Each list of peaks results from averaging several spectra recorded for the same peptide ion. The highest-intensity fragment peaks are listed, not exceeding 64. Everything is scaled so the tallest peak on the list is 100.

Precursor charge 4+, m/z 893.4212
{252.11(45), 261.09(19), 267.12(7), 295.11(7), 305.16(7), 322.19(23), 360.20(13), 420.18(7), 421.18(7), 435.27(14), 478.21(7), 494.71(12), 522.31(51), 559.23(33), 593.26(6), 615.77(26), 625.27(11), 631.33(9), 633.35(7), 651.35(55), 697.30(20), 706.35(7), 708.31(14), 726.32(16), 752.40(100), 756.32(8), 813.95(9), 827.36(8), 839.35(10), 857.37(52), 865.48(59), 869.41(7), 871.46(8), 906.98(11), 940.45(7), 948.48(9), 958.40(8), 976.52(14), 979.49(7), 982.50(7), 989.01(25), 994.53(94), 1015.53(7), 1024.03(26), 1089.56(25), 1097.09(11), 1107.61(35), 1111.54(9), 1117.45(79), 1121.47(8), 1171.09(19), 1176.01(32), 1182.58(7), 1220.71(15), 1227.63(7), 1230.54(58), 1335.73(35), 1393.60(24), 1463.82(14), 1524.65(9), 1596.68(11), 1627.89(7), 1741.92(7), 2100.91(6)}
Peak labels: y2 +FR = 322.19, y3 +L = 435.27, y4 +S = 522.31, y5 +E = 651.35, y6 +T = 752.40, y7 +L = 865.48, y8 +E = 994.53, y9 +I = 1107.61, y10 +L = 1220.71, y11 +D = 1335.73, y12 +K = 1463.82, y13²⁺ +Y = 813.95, y14 +D = 1741.92, y14²⁺ = 871.46, y15²⁺ +A = 906.98, y17²⁺ +AY = 1024.03, y18²⁺ +M = 1089.56, y19²⁺ +Y = 1171.09, y20²⁺ +L = 1227.63, b2 +HN = 252.11, b4 +PE = 478.21, b5 +F = 625.27, b6 +T = 726.32, b7 +M = 857.37, b8²⁺ +M = 494.71, b9 +E = 1117.45, b9²⁺ = 559.23, b10 +L = 1230.54, b10²⁺ = 615.77, b11 +Y = 1393.60, b11²⁺ = 697.30, b12 +M = 1524.65, b19²⁺ = 1176.01, y2-NH3 = 305.16, y8-H2O = 976.52, b6-H2O = 708.31, b7-H2O = 839.35, b7-H2O²⁺ = 420.18, internal-ME = 261.09, internal-YM-CO = 267.12, internal-YM = 295.11, internal-AYAD = 421.18
Likeliest peptide: HNPEFTMMELYMAYADYKDLIELTESLFR
Est. probability: 99%
Monoisotopic mass: 3569.6557 Da
Explained intensity: 85%
Protein: Lysine--tRNA ligase (lysS, P0A8N3)

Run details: Taxonomy: Escherichia coli. Spectra were acquired by HCD fragmentation.